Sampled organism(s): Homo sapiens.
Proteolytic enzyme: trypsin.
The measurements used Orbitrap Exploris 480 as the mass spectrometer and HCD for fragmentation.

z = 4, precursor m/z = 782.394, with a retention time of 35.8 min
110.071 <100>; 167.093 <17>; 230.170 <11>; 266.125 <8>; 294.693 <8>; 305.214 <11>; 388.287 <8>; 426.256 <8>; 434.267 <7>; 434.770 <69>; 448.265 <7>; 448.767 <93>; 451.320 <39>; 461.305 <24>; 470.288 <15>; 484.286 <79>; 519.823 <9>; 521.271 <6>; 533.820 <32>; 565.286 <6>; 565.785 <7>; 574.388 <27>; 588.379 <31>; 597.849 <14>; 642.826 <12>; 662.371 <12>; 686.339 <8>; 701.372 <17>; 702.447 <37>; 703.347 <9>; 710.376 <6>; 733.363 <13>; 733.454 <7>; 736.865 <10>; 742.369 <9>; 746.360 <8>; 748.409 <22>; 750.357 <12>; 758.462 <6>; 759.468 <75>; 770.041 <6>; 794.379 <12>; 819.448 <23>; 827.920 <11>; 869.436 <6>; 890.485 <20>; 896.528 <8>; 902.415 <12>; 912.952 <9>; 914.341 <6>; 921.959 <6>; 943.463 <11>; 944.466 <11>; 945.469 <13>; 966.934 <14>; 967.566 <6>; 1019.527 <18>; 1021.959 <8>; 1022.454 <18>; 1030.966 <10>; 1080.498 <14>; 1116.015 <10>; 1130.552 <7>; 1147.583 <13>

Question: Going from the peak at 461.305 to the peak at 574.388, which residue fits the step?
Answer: The gap comes to 113.083. The residue that fits is leucine or isoleucine (L/I), residue mass 113.084.

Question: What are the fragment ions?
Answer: 110.071: H immonium, 266.125: internal HQ, 294.693: y2 2+, 305.214: tag ion, 448.767: b6 2+, 451.320: y1, 461.305: b2, 484.286: b7 2+, 533.820: b8 2+, 565.286: y7-H2O 2+, 565.785: y7-NH3 2+, 574.388: b3, 588.379: y2, 597.849: b9 2+, 642.826: y8 2+, 662.371: b10 2+, 686.339: y9 2+, 702.447: b4, 703.347: b17 3+, 736.865: y10 2+, 746.360: b18 3+, 748.409: y3, 759.468: b5, 770.041: b19 3+, 794.379: y11 2+, 819.448: y4, 827.920: b13 2+, 869.436: b14-H2O 2+, 890.485: y5, 896.528: b6, 902.415: y13 2+, 912.952: b15-H2O 2+, 921.959: b15 2+, 966.934: y14 2+, 967.566: b7, 1019.527: y6, 1021.959: y15-H2O 2+, 1022.454: y15-NH3 2+, 1030.966: y15 2+, 1080.498: y16 2+, 1116.015: y17 2+, 1130.552: y7-NH3, 1147.583: y7

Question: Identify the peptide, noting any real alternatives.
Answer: [+304.2071]-GVLQGHAVQETDDTSHQEAAC[+57.0215]HK[+304.2071]
Estimated probability: 99%

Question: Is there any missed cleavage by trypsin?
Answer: Zero missed sites.

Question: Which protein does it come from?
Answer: Alpha-1-antiproteinase (SERPINA1, P34955, Bos taurus), residues 25 to 47.